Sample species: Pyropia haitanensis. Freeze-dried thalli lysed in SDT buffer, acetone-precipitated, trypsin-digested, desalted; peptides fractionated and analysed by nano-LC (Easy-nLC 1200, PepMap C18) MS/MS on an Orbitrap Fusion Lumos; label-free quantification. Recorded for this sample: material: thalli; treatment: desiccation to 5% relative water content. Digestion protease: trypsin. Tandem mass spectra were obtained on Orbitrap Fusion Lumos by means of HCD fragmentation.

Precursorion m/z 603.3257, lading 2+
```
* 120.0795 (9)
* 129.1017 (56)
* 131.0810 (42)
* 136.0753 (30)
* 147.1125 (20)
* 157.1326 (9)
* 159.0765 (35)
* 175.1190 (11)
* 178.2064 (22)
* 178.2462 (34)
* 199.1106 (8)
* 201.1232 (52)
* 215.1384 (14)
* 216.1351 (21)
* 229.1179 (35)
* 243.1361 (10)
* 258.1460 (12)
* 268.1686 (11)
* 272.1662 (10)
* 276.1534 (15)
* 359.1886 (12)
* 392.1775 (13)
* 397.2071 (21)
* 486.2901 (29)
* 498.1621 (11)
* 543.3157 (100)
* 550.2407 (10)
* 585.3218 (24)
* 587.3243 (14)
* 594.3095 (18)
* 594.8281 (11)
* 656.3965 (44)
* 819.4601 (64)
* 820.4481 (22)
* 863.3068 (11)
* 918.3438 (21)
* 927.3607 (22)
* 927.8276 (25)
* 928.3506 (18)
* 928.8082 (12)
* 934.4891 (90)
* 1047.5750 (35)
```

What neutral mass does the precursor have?
The m/z less the proton mass (1.00728), all multiplied by 2, is 1204.637 Da.

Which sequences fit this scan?
SALDYIGPLEK - 0.99

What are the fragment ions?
[(147.11, "y1"), (276.15, "y2"), (486.29, "y4"), (543.32, "y5"), (656.40, "y6"), (819.46, "y7"), (934.49, "y8"), (1047.58, "y9"), (159.08, "b2"), (550.24, "b5"), (129.10, "y1-H2O"), (258.15, "y2-H2O"), (131.08, "a2"), (594.31, "precursor-H2O++"), (201.12, "int(LD-CO)"), (229.12, "int(LD)"), (397.21, "int(GPLE)"), (136.08, "immonium Y")]

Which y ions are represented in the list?
y1, y2, y4, y5, y6, y7, y8 and y9.